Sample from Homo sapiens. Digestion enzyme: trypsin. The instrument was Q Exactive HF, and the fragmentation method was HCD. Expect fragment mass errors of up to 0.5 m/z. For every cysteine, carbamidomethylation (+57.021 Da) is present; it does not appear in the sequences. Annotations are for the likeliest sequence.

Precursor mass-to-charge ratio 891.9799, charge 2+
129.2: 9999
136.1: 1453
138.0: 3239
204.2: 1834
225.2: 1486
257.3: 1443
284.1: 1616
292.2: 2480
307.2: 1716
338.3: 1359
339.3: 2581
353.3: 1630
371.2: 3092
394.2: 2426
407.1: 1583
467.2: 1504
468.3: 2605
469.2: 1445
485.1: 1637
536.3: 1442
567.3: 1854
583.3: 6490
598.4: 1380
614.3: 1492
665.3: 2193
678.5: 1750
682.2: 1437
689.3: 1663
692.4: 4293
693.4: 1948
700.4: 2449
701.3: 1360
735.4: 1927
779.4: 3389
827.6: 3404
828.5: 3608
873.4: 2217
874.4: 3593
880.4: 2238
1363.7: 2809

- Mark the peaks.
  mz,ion
129.2,y1-H2O+
284.1,y2+
292.2,b2+
353.3,y3-H2O+
371.2,y3+
468.3,y4-H2O+
583.3,y5+
665.3,y6-NH3+
682.2,y6+ or y12++
779.4,y7+
880.4,y8+
1363.7,y12+

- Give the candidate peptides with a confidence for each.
  YKKPSWLTPVPDSHK - high